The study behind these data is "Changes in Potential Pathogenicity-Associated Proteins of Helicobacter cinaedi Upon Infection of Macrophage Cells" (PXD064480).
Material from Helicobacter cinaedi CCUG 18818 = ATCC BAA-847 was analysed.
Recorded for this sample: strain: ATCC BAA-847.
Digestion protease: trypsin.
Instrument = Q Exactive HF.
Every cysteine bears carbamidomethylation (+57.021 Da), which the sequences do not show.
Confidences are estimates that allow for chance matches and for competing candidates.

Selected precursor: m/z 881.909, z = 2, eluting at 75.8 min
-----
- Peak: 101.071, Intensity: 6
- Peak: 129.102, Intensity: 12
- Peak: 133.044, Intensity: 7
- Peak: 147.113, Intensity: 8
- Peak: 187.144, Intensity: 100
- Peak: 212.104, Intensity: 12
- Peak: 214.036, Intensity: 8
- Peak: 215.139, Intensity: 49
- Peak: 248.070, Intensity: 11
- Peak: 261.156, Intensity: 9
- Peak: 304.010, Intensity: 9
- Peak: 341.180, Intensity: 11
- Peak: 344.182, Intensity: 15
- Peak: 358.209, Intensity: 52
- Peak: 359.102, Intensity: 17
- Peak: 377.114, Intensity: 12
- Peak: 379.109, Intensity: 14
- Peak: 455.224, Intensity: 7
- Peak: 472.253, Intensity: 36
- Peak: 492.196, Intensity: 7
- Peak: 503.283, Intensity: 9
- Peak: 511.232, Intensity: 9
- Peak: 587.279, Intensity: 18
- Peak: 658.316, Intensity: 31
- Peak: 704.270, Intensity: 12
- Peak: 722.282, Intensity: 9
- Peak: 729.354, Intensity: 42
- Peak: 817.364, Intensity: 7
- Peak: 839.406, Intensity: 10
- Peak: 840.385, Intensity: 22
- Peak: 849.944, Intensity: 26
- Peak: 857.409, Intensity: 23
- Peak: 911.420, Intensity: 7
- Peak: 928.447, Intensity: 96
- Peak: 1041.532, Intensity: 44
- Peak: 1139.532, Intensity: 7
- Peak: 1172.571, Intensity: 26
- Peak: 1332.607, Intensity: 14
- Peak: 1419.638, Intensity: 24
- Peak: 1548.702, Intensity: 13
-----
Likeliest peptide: TLESCMIAQAADNPNK (prob. 99%)
From protein: Periplasmic protein (HCBAA847_0985, A0AAI8MMC7) | Protein's organism: Helicobacter cinaedi
Peaks accounted for:
101.071 → Imm-Q
129.102 → y(1)-H2O
133.044 → Imm-C(cam)
147.113 → y(1)
187.144 → a(2)
212.104 → internal NP
215.139 → b(2)
248.070 → internal SC
261.156 → y(2)
341.180 → y(3)-NH3
344.182 → b(3)
358.209 → y(3)
359.102 → internal ESC-H2O
377.114 → internal ESC
379.109 → internal SCM
455.224 → y(4)-NH3
472.253 → y(4)
492.196 → internal SCMI
587.279 → y(5)
658.316 → y(6)
704.270 → b(6)-H2O
722.282 → b(6)
729.354 → y(7)
817.364 → b(7)-H2O
839.406 → y(8)-H2O
840.385 → y(8)-NH3
857.409 → y(8)
911.420 → y(9)-NH3
928.447 → y(9)
1041.532 → y(10)
1172.571 → y(11)
1332.607 → y(12)
1419.638 → y(13)